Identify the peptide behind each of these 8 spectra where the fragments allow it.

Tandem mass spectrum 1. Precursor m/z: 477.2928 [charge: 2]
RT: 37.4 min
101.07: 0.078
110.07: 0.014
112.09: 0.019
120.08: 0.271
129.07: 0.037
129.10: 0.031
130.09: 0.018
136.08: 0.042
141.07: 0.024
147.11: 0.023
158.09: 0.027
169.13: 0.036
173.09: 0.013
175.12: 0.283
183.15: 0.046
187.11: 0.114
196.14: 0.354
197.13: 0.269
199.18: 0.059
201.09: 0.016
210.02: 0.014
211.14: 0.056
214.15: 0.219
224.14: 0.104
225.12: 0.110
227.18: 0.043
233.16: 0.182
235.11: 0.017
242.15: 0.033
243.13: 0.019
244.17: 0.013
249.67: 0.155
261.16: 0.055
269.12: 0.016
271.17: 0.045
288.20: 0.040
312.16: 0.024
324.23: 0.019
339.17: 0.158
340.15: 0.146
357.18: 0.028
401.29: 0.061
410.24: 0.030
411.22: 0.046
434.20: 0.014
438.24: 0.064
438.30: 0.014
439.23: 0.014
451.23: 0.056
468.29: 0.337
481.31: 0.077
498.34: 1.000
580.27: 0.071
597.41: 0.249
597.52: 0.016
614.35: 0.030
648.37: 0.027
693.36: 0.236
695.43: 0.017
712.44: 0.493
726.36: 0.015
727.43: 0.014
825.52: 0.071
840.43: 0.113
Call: QLDVPLLR 0.99
Precursor error: +0.5 ppm; Backbone bonds with an ion: 7 of 7; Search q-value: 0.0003; Organism: Homo sapiens; Cleavage: one end was not made by the enzyme
Ion assignments: 101.07 -> a1; 112.09 -> immonium R-NH3; 158.09 -> y1-NH3; 169.13 -> internal VP-CO; 175.12 -> y1; 183.15 -> internal PL-CO; 197.13 -> internal VP; 199.18 -> internal LL-CO; 211.14 -> internal PL; 214.15 -> a2; 224.14 -> b2-H2O; 225.12 -> b2-NH3; 227.18 -> internal LL; 242.15 -> b2; 249.67 -> y4++; 271.17 -> y2-NH3; 288.20 -> y2; 312.16 -> internal DVP; 324.23 -> internal PLL; 339.17 -> b3-H2O; 340.15 -> b3-NH3; 357.18 -> b3; 401.29 -> y3; 438.24 -> b4-H2O; 468.29 -> parent-H2O++; 481.31 -> y4-NH3; 498.34 -> y4; 597.41 -> y5; 648.37 -> b6-H2O; 712.44 -> y6; 825.52 -> y7

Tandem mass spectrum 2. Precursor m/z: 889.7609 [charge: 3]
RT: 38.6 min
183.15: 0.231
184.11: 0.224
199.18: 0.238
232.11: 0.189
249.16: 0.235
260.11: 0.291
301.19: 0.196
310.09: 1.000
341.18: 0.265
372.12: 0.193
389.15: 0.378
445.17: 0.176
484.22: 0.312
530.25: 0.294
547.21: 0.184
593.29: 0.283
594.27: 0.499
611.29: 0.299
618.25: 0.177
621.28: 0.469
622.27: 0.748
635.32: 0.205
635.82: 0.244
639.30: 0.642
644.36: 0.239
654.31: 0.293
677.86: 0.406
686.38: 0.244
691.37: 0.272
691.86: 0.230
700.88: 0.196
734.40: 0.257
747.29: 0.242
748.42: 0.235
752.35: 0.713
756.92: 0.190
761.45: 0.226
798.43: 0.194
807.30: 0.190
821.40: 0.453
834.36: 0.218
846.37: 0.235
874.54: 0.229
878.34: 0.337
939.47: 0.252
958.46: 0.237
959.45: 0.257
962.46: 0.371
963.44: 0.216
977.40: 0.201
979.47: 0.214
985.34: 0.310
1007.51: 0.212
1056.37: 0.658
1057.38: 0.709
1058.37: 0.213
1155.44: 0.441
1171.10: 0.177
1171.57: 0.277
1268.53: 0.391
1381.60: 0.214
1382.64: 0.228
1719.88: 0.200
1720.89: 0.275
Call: QMELHPDKPPILLVAGKDDMEMC(cam) 0.90
Precursor error: +1.2 ppm; Backbone bonds with an ion: 10 of 22; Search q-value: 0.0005; Organism: Homo sapiens; Cleavage: one end was not made by the enzyme
Ion assignments: 232.11 -> a2; 260.11 -> b2; 310.09 -> y2; 341.18 -> internal PDK; 372.12 -> b3-NH3; 389.15 -> b3; 484.22 -> b4-H2O; 530.25 -> b9-NH3++; 611.29 -> a5; 621.28 -> b5-H2O; 622.27 -> b5-NH3; 635.32 -> b11-NH3++; 639.30 -> b5; 691.37 -> b12-H2O++; 691.86 -> b12-NH3++; 756.92 -> b13++; 834.36 -> b7-NH3; 979.47 -> b8; 985.34 -> y8; 1056.37 -> y9; 1057.38 -> y9 iso1; 1155.44 -> y10; 1268.53 -> y11; 1381.60 -> y12

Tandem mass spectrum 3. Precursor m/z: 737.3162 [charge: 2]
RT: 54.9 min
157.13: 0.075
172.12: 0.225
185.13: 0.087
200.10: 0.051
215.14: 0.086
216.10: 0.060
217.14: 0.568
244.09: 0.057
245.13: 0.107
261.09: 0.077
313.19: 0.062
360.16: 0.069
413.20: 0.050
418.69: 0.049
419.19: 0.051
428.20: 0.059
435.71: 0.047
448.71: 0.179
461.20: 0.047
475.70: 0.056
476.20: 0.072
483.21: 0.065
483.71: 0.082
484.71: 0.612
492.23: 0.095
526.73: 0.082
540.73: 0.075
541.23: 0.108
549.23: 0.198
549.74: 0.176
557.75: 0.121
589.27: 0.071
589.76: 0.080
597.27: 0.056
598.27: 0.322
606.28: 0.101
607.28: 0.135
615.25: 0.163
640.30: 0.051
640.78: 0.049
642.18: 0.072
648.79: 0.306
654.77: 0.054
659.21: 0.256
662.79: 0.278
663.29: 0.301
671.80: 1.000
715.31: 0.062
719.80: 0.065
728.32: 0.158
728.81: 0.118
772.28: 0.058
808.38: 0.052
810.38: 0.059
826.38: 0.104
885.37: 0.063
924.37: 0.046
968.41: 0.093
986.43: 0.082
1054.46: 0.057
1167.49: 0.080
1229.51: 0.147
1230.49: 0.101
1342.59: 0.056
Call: MLDQTLLDLNEM plus a calcium ion in place of two protons (+37.947 Da), site not determined 0.75
Ion assignments: 217.14 -> a2; 245.13 -> b2; 360.16 -> b3; 589.27 -> b5; 659.21 -> y5; 728.32 -> parent-H2O++; 728.81 -> parent-NH3++; 772.28 -> y6; 885.37 -> y7; 968.41 -> y8-H2O; 986.43 -> y8; 1229.51 -> y10; 1342.59 -> y11

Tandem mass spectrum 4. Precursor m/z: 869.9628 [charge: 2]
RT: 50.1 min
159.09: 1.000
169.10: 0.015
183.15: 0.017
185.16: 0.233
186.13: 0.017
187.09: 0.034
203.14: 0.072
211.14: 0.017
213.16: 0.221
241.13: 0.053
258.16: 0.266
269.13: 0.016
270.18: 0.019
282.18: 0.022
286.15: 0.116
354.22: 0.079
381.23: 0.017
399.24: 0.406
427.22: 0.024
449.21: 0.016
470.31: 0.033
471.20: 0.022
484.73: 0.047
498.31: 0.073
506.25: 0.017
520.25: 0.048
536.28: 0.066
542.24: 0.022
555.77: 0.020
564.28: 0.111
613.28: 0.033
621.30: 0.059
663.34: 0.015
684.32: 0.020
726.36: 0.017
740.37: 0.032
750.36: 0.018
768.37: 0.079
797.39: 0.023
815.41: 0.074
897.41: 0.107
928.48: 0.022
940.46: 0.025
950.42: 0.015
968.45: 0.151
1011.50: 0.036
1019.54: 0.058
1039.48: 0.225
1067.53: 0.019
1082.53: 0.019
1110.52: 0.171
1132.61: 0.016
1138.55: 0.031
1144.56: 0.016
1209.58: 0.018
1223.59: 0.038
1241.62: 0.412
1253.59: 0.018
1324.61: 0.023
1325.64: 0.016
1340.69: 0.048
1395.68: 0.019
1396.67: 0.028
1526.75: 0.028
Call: LVWVPSELHGFEAAAL 0.90
Precursor error: +1.2 ppm; Backbone bonds with an ion: 7 of 15; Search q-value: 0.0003; Organism: Homo sapiens; Cleavage: one end was not made by the enzyme
Ion assignments: 159.09 -> immonium W; 185.16 -> a2; 203.14 -> y2; 213.16 -> b2; 258.16 -> internal VW-CO; 286.15 -> internal VW; 381.23 -> b3-H2O; 399.24 -> b3; 427.22 -> internal PSEL; 470.31 -> a4; 471.20 -> internal HGFE; 498.31 -> b4; 564.28 -> internal PSELH; 621.30 -> internal PSELHG; 797.39 -> y8-H2O; 815.41 -> y8; 928.48 -> y9; 1144.56 -> y11; 1223.59 -> y12-H2O; 1241.62 -> y12; 1340.69 -> y13; 1526.75 -> y14

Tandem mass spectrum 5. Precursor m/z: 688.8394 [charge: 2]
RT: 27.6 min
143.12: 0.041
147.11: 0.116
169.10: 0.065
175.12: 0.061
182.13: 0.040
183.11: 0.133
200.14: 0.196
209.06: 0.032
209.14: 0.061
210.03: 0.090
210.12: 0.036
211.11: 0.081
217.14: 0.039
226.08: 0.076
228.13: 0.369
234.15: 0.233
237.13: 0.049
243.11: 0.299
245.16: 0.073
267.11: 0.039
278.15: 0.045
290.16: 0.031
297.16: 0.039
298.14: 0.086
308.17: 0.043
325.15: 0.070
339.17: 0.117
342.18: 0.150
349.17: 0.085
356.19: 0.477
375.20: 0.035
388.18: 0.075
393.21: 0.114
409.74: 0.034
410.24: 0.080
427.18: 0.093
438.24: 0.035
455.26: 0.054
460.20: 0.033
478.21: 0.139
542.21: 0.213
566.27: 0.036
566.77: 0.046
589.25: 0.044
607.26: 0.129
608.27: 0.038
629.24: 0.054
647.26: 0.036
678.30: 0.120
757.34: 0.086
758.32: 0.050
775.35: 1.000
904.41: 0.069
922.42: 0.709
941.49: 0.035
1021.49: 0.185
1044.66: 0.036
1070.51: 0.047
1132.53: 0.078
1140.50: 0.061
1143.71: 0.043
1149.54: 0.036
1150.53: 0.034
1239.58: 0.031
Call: INQVFPAEEDSK 0.99
Precursor error: +1.7 ppm; Backbone bonds with an ion: 10 of 11; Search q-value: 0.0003; Organism: Homo sapiens; Cleavage: one end was not made by the enzyme
Ion assignments: 147.11 -> y1; 169.10 -> internal PA; 200.14 -> a2; 210.12 -> b2-H2O; 211.11 -> b2-NH3; 228.13 -> b2; 234.15 -> y2; 243.11 -> internal NQ; 298.14 -> internal PAE; 339.17 -> b3-NH3; 342.18 -> internal NQV; 349.17 -> y3; 356.19 -> b3; 375.20 -> internal QVF; 388.18 -> y7++; 427.18 -> internal PAEE; 438.24 -> b4-NH3; 455.26 -> b4; 460.20 -> y4-H2O; 478.21 -> y4; 542.21 -> internal PAEED; 566.27 -> y10-H2O++; 566.77 -> y10-H2O++ iso1; 589.25 -> y5-H2O; 607.26 -> y5; 629.24 -> internal PAEEDS; 678.30 -> y6; 757.34 -> y7-H2O; 758.32 -> y7-NH3; 775.35 -> y7; 904.41 -> y8-H2O; 922.42 -> y8; 1021.49 -> y9; 1132.53 -> y10-NH3; 1149.54 -> y10

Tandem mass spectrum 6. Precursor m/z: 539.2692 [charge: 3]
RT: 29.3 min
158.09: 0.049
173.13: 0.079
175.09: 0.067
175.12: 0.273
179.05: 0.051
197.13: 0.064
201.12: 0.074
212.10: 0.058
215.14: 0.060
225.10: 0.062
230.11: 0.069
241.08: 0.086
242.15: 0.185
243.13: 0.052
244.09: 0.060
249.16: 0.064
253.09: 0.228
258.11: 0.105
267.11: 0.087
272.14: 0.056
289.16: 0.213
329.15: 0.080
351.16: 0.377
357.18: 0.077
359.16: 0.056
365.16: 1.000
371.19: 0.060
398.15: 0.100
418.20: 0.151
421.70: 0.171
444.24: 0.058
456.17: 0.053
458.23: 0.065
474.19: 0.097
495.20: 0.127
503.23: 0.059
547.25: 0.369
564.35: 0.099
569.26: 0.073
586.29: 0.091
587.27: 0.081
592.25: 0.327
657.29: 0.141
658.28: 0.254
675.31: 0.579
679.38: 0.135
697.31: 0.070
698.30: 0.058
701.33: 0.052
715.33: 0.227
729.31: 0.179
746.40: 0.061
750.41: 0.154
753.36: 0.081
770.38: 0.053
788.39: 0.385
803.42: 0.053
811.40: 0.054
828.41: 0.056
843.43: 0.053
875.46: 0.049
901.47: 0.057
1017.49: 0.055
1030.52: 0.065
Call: LQDTQELLQEENR 0.99
Precursor error: +0.5 ppm; Backbone bonds with an ion: 11 of 12; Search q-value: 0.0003; Organism: Homo sapiens; Cleavage: one end was not made by the enzyme
Ion assignments: 158.09 -> y1-NH3; 175.12 -> y1; 212.10 -> internal TQ-H2O; 215.14 -> internal EL-CO; 230.11 -> internal TQ; 242.15 -> b2; 243.13 -> internal EL; 244.09 -> internal QD; 258.11 -> internal QE; 272.14 -> y2-NH3; 289.16 -> y2; 329.15 -> y5-H2O++; 357.18 -> b3; 359.16 -> internal TQE; 371.19 -> internal QEL; 418.20 -> y3; 458.23 -> b4; 474.19 -> internal DTQE; 547.25 -> y4; 569.26 -> b5-NH3; 657.29 -> y5-H2O; 658.28 -> y5-NH3; 675.31 -> y5; 697.31 -> b6-H2O; 698.30 -> b6-NH3; 715.33 -> b6; 770.38 -> y6-H2O; 788.39 -> y6; 828.41 -> b7; 901.47 -> y7; 1030.52 -> y8

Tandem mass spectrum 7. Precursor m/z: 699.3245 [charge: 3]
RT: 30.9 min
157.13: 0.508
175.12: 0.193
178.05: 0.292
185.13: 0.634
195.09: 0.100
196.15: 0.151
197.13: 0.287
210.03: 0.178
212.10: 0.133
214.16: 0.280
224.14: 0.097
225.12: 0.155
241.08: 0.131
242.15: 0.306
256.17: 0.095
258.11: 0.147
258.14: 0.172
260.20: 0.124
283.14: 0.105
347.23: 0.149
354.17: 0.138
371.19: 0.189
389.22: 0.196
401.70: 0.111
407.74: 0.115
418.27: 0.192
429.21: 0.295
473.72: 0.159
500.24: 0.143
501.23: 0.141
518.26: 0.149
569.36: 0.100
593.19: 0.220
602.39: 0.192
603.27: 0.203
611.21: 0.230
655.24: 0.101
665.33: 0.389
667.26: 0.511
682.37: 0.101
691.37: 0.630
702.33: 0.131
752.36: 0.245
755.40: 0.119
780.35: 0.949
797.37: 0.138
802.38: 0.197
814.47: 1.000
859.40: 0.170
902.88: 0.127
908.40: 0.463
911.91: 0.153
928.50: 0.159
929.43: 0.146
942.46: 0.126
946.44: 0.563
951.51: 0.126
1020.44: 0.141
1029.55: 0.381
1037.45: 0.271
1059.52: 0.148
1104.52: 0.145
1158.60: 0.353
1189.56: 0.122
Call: LAASGEGGLQELSGHFENQK and an aluminium ion in place of three protons (+23.958 Da), position not fixed by the fragments 0.90
Organism: Homo sapiens
Ion assignments: 157.13 -> a2; 185.13 -> b2; 195.09 -> internal GH; 214.16 -> internal LQ-CO; 242.15 -> internal LQ; 256.17 -> b3; 258.11 -> internal QE; 258.14 -> y2-NH3; 371.19 -> internal LQE; 389.22 -> y3; 401.70 -> y6++; 473.72 -> y8++; 500.24 -> y4-H2O; 501.23 -> y4-NH3; 518.26 -> y4; 665.33 -> y5; 667.26 -> b8; 752.36 -> a9; 780.35 -> b9; 802.38 -> y6; 859.40 -> y7; 902.88 -> b18-NH3++; 908.40 -> b10; 911.91 -> y17-H2O++; 946.44 -> y8; 1020.44 -> b11-NH3; 1037.45 -> b11; 1059.52 -> y9

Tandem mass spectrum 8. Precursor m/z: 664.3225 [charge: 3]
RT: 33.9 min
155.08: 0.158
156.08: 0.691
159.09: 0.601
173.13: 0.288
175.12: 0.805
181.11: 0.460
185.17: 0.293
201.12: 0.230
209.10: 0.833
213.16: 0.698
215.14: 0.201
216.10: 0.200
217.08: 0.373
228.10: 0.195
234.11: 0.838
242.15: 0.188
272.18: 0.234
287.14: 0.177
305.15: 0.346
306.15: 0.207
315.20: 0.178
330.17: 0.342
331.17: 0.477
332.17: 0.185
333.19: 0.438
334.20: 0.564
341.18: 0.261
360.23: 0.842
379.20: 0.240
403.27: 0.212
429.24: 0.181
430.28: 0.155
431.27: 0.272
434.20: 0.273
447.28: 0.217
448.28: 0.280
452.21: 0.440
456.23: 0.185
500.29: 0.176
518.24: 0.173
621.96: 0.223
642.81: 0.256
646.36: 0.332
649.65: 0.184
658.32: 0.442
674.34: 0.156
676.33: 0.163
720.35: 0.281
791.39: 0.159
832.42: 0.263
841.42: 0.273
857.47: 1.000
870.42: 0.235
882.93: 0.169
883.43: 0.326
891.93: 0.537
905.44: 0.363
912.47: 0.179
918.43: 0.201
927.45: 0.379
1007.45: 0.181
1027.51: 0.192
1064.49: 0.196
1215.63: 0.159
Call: HATALEELSEQLEQAKR with a calcium ion in place of two protons (+37.947 Da); the site is not settled 0.30
Ion assignments: 175.12 -> y1; 181.11 -> a2; 209.10 -> b2; 330.17 -> internal ELS; 658.32 -> parent-H2O+++; 882.93 -> y15-H2O++; 883.43 -> y15-H2O++ iso1; 891.93 -> y15++; 927.45 -> y16++

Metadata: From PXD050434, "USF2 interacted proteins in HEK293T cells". The sample material stems from Homo sapiens. Recorded for this sample: strain: HEK293T; material: cells; genotype: overexpression of GFP-USF2; treatment: GFP-Trap pull-down (bait GFP-USF2); extract: GFP-Trap eluate. Cleaved with trypsin. Instrument: Orbitrap Exploris 240 (fragmentation by HCD).